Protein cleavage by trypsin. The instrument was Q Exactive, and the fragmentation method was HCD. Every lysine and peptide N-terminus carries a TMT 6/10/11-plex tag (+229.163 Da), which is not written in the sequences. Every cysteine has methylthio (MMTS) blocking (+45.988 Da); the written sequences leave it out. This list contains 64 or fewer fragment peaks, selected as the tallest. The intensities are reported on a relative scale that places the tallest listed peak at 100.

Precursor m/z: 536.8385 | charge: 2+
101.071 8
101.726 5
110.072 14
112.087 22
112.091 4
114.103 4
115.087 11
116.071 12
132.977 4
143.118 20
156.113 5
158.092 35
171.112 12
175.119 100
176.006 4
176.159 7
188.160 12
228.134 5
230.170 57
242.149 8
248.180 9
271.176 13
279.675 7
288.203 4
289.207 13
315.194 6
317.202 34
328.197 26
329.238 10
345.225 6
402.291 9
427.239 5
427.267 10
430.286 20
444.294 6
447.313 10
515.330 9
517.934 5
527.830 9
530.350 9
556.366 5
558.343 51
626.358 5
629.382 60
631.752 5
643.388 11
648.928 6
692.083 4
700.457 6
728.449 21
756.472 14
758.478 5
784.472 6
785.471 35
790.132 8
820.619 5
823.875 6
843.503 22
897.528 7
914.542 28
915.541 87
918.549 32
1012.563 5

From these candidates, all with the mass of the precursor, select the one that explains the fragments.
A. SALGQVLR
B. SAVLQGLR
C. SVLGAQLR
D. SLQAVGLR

D

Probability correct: 0.99
Assigned peaks: 101.071 imm Q | 112.087 imm R-NH3 | 143.118 internal AV-CO | 158.092 y1-NH3 | 171.112 internal AV | 175.119 y1 | 228.134 internal AVG | 230.170 tag ion | 242.149 internal LQ | 271.176 y2-NH3 | 288.203 y2 | 289.207 a1 | 317.202 b1 | 328.197 y3-NH3 | 345.225 y3 | 402.291 a2 | 427.267 y4-NH3 | 430.286 b2 | 444.294 y4 | 515.330 y5 | 527.830 precursor-H2O^2 | 530.350 a3 | 558.343 b3 | 626.358 y6-NH3 | 629.382 b4 | 643.388 y6 | 700.457 a5 | 728.449 b5 | 756.472 y7 | 785.471 b6